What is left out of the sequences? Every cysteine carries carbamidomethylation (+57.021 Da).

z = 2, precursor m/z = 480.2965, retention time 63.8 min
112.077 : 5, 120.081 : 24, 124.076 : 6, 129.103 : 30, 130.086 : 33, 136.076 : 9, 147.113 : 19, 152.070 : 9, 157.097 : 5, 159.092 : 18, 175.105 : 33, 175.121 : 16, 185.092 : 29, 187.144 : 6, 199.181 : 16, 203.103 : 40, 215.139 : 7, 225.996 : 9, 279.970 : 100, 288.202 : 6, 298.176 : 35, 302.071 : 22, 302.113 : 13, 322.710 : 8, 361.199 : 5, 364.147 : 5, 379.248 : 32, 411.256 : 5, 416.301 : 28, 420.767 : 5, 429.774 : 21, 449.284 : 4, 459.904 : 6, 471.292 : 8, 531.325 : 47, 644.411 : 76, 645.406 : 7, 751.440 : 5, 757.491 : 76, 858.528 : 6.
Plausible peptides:
1) TTLLDKLR (prob. 0.99)
Mods: none; Precursor mass error: -2.8 ppm; Intensity explained: 58%; Bond coverage: 7 of 7; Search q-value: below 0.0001; Observed mass: 958.578 Da
Explained peaks: 175.105 [a2], 175.121 [y1], 185.092 [b2-H2O], 187.144 [TL-CO internal], 203.103 [b2], 215.139 [TL internal], 288.202 [y2], 298.176 [b3-H2O], 322.710 [y5(2+)], 379.248 [y6(2+)], 411.256 [b4-H2O], 416.301 [y3], 420.767 [y7-H2O(2+)], 429.774 [y7(2+)], 471.292 [precursor-H2O(2+)], 531.325 [y4], 644.411 [y5], 757.491 [y6], 858.528 [y7]

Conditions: Label-free proteomics of water kefir lactic acid bacteria (Lactobacillus nagelii and Lactobacillus hordei) grown alone or in co-culture with Saccharomyces cerevisiae, to predict metabolic exchange between bacteria and yeast. Cultures were grown in water kefir medium for 10 h in triplicate; this dataset holds a single-culture L. hordei run. Conditions of this sample: organism: Liquorilactobacillus hordei; strain: TMW 1.1822; material: whole culture cells; treatment: none (single culture); time: 10 hour; medium: water kefir medium. Enzyme used for proteolysis: trypsin. Setup: Q Exactive HF, HCD.